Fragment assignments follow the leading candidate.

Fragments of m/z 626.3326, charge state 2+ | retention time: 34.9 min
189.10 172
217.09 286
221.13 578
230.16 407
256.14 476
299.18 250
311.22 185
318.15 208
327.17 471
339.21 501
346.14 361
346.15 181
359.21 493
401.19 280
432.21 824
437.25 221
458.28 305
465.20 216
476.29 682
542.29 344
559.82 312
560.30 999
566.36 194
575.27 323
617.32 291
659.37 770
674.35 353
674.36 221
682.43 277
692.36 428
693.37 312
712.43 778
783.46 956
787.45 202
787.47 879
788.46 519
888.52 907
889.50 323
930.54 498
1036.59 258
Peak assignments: 432.21 = y5, 560.30 = y6, 659.37 = y7, 787.47 = y8, 888.52 = y9, 465.20 = b4, 692.36 = b6, 542.29 = y6-H2O, 559.82 = y11-H2O^2+, 674.35 = b6-H2O, 617.32 = p-H2O^2+, 476.29 = internal-FTKV
Interpretation: DTFTKVKPSAAS (confidence 90%)
Chemical formula: C55H90N14O19
Calculated monoisotopic mass: 1250.6507 Da
Precursor error: -0.0 ppm
Order not shown by the fragments: D1-F3, P8-S12

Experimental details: The sample: organism: adeno-associated virus (recombinant vector); strain: AAV serotype 9; material: purified recombinant AAV vector preparation. Proteins were subjected to digestion with Asp-N. For these measurements the instrument was timsTOF fleX MALDI-2.